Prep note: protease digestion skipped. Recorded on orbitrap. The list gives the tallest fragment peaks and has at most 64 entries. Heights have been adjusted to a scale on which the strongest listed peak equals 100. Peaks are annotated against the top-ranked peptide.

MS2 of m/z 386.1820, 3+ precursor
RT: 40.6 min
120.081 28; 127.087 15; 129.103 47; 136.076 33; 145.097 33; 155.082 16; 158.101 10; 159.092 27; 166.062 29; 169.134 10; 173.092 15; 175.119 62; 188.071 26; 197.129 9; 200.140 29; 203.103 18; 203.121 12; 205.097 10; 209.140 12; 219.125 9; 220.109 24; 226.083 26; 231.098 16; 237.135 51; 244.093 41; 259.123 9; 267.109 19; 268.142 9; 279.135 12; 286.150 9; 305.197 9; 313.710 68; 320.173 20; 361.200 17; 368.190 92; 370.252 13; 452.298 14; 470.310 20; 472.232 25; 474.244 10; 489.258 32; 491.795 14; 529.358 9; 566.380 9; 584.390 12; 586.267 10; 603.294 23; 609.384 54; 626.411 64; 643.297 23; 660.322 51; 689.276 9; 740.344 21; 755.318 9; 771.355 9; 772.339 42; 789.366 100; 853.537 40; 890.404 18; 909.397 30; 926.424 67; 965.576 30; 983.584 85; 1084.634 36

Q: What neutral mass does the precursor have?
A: 1155.524 Da, the result of (m/z minus 1.00728) times 3.

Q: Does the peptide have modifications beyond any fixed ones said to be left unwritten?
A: No, none to report.

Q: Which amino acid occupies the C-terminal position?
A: Tryptophan, symbol W.

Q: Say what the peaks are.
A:
205.097  y1
361.200  y2
489.258  y3
660.322  y5
789.366  y6
926.424  y7
472.232  y3-NH3
643.297  y5-NH3
771.355  y6-H2O
772.339  y6-NH3
909.397  y7-NH3
203.121  a2
159.092  W immonium

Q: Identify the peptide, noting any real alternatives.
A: MVHEGNQRW
ID confidence: firm
Close rivals: none close